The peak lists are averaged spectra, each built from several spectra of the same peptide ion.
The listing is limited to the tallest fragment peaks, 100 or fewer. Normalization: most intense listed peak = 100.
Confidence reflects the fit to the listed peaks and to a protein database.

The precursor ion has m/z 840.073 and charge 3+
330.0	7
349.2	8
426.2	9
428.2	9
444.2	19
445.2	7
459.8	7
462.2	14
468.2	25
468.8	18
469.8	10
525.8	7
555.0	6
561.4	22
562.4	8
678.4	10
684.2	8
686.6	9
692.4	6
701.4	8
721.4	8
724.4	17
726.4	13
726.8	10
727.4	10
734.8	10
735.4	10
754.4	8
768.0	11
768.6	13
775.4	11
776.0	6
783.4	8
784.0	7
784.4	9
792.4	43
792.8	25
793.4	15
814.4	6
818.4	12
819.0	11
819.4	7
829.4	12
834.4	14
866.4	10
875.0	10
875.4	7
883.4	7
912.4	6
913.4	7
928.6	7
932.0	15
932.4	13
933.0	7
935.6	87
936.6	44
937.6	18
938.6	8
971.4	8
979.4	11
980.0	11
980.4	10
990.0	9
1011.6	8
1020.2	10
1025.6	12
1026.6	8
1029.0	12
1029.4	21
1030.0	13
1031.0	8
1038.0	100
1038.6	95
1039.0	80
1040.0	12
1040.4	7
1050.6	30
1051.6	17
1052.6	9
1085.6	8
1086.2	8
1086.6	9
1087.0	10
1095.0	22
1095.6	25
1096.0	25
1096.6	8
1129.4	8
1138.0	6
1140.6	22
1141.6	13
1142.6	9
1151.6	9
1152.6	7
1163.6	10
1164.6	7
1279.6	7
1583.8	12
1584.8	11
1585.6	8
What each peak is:
- y3 +SSR, 349.2
- y4 +L, 462.2
- y5 +V, 561.4
- y6 +Y, 724.4
- y8 +PN, 935.6
- y9 +D, 1050.6
- y10 +L, 1163.6
- y14++, 754.4
- y15++ +K, 818.4
- y16++ +L, 875.0
- y17++ +N, 932.0
- y19++ +PD, 1038.0
- y19+++, 692.4
- y20++ +N, 1095.0
- y21++ +L, 1151.6
- b4, 444.2
- b8, 883.4
- b9 +K, 1011.6
- b13++, 678.4
- b14++ +L, 734.8
- b15 +D, 1583.8
- b15++, 792.4
- b18++ +PNY, 979.4
- b20++ +VL, 1085.6
- b4-H2O, 426.2
- b15-H2O++, 783.4
- b19-H2O++, 1020.2
- b19++ or y19-H2O++, 1029.0
- p-H2O+++, 834.4
- b4 iso1, 445.2
- y5 iso1, 562.4
- y8 iso1, 936.6
- y9 iso1, 1051.6
- y10 iso1, 1164.6
- b15 iso1, 1584.8
Candidate: TDLNPDNLKGGDDLDPNYVLSSR (99%)
Mods: none | Elemental formula: C106H168N30O41 | Explained intensity: 43% | Residues whose order the peaks leave open: T1-D2, P5-D6, G10-D13, P16-N17, S21-R23

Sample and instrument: The sample originates from Danio rerio. Frag. method: CID. Fragment tolerance: 0.5 m/z.